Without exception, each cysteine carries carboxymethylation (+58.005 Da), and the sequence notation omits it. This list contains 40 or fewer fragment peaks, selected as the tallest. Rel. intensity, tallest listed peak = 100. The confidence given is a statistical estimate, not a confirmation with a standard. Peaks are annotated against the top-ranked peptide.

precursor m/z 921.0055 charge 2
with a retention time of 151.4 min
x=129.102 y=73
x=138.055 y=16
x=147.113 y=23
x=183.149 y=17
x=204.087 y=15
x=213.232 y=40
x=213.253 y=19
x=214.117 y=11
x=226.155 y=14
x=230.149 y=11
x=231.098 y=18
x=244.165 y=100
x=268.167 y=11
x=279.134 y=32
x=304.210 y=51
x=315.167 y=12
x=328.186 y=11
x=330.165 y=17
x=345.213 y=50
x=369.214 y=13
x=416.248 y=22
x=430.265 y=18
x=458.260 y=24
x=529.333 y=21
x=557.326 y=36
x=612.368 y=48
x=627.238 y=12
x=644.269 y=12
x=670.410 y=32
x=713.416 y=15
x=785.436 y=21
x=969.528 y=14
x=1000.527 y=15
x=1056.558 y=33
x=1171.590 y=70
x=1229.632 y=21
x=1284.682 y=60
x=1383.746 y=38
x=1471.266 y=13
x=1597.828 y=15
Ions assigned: 147.113: y1+ +K | 244.165: y2+ +P | 345.213: y3+ +T | 416.248: y4+ +A | 612.368: y6+ +PV | 713.416: y7+ +T | 969.528: y9+ +QQ | 1056.558: y10+ +S | 1171.590: y11+ +N[Deamidated] | 1284.682: y12+ +I | 1383.746: y13+ +V | 230.149: b2+ +KT | 458.260: b4+ +EV | 557.326: b5+ +V | 670.410: b6+ +I | 785.436: b7+ +N[Deamidated] | 1000.527: b9+ +SQ | 1229.632: b11+ +QT | 1597.828: b15+ | 129.102: y1-H2O+ | 226.155: y2-H2O+ | 328.186: y3-NH3+ | 430.265: a4+ | 529.333: a5+ | 231.098: internal TE | 268.167: internal PVA | 330.165: internal TEV | 369.214: internal TPVA
First choice: KTEVVIN[Deamidated]SQQTPVATPK (99%)
Modified residues: deamidation on N7; Molecular formula: C80H137N21O28; Precursor error: +1.2 ppm; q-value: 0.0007; From protein: Paralemmin-1 (PALM, U3B7V4); Species: Callithrix jacchus; Order taken from the database: K1-T2, E3-V4, P12-V13

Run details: Organisms in this study: Callithrix jacchus and Mus musculus. Recorded for this sample: health: normal; time: adult; extract: postsynaptic density fraction. Proteolysis was carried out with trypsin. How were the spectra acquired? On Q Exactive HF-X, using HCD.